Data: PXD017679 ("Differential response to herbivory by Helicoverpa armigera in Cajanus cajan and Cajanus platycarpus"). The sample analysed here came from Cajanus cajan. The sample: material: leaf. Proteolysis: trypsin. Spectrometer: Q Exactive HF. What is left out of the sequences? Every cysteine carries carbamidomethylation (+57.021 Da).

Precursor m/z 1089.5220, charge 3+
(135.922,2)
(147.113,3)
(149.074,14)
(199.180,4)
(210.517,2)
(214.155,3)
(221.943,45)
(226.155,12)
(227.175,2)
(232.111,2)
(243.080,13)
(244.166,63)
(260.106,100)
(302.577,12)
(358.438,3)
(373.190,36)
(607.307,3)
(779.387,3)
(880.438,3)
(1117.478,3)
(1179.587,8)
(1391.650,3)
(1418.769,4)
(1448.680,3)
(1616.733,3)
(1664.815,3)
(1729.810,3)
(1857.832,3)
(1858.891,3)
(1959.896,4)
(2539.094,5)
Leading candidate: MQIIGCYAQTELGHGSNVQGLETTATFDPK
Confidence in the match: 90%
Modified residues: only the fixed ones
Matched intensity: 71%
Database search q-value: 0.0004
Protein: Acyl-coenzyme A oxidase (KK1_013466, A0A151TJD3)
Interpreted peaks: {"y1 +K": 147.113, "y2 +P": 244.166, "y5 +TFD": 607.307, "y7 +TA": 779.387, "y8 +T": 880.438, "y11 +GLE": 1179.587, "y16": 1664.815, "y18 +GH": 1858.891, "b2 +MQ": 260.106, "b3 +I": 373.190, "b18": 1959.896, "y2-H2O": 226.155, "b2-NH3": 243.080, "a2": 232.111, "II-CO internal": 199.180, "II internal": 227.175}